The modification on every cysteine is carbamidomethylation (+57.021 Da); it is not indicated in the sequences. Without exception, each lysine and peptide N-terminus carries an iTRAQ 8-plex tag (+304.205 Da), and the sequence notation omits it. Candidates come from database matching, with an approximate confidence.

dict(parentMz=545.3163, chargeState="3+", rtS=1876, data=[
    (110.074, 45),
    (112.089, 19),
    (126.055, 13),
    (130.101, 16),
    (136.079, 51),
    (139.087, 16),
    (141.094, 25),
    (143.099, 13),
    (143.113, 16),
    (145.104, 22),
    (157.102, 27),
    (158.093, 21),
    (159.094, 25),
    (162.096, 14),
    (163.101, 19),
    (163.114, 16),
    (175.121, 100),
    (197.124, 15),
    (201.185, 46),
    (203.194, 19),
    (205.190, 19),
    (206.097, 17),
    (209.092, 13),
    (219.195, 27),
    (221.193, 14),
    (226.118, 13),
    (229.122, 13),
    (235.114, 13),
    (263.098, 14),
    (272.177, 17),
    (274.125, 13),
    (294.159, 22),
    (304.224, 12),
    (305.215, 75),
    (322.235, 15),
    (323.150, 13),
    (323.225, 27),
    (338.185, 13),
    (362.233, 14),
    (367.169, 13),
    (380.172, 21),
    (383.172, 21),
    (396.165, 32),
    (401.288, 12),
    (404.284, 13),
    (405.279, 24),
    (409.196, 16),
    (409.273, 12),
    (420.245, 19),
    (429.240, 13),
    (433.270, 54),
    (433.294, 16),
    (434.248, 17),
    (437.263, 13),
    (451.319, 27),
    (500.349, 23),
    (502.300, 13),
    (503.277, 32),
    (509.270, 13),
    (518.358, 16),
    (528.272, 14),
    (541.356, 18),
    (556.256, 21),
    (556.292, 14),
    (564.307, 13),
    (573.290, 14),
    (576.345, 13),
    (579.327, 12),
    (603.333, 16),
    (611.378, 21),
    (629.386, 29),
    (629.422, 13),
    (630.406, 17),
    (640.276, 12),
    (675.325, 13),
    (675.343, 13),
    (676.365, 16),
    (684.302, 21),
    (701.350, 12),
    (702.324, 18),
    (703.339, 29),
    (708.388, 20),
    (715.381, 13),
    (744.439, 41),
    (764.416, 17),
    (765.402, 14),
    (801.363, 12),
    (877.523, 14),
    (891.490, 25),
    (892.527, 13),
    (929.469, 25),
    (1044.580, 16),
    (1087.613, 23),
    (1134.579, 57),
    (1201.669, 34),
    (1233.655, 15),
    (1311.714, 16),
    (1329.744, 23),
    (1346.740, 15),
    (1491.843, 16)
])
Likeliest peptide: QPGRFDEVLIR, probability 0.99
Chemical formula: C66[13C]7H120N21[15N]O20
Calculated mass: 1632.9254 Da
Mass error: +1.0 ppm
Matched intensity: 30%
Backbone bonds with an ion: 8 of 10
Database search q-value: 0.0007
From protein: Myosin IC (MYO1C, A0ABI8ALD7)
Residues: 641-651
Measured neutral mass: 1632.927 Da
Fragment ions: 112.089 = Imm-R-NH3; 158.093 = y1-NH3; 175.121 = y1; 305.215 = cleaved tag; 401.288 = y3; 405.279 = a1; 433.270 = b1; 500.349 = y4; 503.277 = b6 2+; 611.378 = y5-H2O; 629.386 = y5; 702.324 = internal PGRFDE; 744.439 = y6; 891.490 = y7; 1134.579 = b7; 1201.669 = y10; 1233.655 = b8; 1346.740 = b9

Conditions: Taxonomy: Felis catus. The sample: time: 7 days post-infection. The proteins had been digested by trypsin. The instrument used was TripleTOF 5600.